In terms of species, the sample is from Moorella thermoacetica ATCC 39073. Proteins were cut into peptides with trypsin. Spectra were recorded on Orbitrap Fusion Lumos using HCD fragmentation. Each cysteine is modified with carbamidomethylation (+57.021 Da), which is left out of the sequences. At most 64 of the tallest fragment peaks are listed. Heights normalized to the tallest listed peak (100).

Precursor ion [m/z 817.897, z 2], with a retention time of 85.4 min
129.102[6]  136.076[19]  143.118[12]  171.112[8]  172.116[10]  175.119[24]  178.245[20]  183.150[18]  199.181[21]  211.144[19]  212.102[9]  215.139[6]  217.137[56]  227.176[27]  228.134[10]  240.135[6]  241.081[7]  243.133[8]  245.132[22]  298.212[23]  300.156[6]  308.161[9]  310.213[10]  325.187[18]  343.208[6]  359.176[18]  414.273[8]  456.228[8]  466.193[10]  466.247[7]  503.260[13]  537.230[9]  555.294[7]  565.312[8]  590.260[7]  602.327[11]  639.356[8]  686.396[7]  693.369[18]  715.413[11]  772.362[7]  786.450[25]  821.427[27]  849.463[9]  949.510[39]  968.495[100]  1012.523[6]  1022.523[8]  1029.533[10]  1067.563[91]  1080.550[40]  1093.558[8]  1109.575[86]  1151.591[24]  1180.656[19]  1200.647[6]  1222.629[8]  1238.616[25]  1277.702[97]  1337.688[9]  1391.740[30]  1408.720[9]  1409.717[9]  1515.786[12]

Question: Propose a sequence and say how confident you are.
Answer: EEGPAAMYALVQAER (0.99)

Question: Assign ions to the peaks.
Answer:
- 1080.550: y9
- 949.510: y8
- 786.450: y7
- 1151.591: y10
- 175.119: y1
- 136.076: immonium Y
- 503.260: y4
- 602.327: y5
- 715.413: y6
- 466.193: b5-H2O
- 537.230: b6-H2O
- 1222.629: y11
- 241.081: b2-H2O
- 240.135: internal PAA

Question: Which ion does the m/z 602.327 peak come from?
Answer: The m/z 602.327 peak is y5, meaning the last 5 residues (VQAER), charge 1+.

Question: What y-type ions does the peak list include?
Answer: y1, y4, y5, y6, y7, y8, y9, y10 and y11.

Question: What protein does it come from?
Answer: Uncharacterized protein (Moth_0304, Q2RLQ1), residues 275 to 289; number of other genes with the same peptide: 1.